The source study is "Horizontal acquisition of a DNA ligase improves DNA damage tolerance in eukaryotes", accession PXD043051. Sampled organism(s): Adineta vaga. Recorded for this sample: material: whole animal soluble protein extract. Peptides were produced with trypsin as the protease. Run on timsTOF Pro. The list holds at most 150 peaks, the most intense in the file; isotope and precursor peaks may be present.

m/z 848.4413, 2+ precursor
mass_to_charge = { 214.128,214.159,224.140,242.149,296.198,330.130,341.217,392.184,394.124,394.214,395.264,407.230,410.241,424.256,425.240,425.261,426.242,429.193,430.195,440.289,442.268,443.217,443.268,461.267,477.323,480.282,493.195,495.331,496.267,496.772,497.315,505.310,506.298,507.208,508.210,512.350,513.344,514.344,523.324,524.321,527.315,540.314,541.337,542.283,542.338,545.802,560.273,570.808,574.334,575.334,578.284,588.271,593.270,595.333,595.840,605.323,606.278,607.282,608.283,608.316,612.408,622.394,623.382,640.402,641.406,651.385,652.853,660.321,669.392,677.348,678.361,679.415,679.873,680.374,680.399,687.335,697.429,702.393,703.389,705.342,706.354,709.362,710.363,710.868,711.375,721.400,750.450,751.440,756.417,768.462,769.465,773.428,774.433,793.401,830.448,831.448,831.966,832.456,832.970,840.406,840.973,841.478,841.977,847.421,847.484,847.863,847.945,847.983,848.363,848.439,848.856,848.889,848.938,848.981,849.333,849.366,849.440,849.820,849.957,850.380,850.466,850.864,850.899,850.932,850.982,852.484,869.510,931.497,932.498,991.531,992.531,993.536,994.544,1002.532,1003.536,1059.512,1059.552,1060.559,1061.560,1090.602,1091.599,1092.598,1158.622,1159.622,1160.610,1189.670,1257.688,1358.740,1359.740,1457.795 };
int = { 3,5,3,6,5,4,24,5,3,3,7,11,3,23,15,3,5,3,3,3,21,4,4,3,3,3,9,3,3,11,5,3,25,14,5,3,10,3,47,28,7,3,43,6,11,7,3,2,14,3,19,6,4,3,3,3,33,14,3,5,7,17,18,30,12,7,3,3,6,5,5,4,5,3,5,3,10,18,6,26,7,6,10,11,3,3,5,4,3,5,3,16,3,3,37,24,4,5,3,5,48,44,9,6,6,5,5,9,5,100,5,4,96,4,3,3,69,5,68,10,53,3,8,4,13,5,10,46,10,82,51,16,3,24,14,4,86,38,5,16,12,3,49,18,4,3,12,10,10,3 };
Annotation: y5+ at 608.316, y6+ at 709.362, y8+ at 991.531, y8++ at 496.267, y9+ at 1090.602, y9++ at 545.802, y10+ at 1189.670, y10++ at 595.333, y11++ at 652.853, y12++ at 710.363, b3+ at 392.184, b4+ at 507.208, b5+ at 606.278, b6+ at 705.342, b5-H2O+ at 588.271, b6-H2O+ at 687.335, a5+ at 578.284, a6+ at 677.348, precursor++ at 848.439, b4+ isotope at 508.210, b5+ isotope at 607.282, b5+ 2nd isotope at 608.283, y12++ isotope at 710.868, y12++ 2nd isotope at 711.375, precursor++ isotope at 848.938, y8+ isotope at 992.531, y8+ 2nd isotope at 993.536, y8+ 3rd isotope at 994.544, y9+ isotope at 1091.599, y9+ 2nd isotope at 1092.598
ID: LYDDVVPK[Carbamidomethyl]TTANFR
Assignment confidence: 75%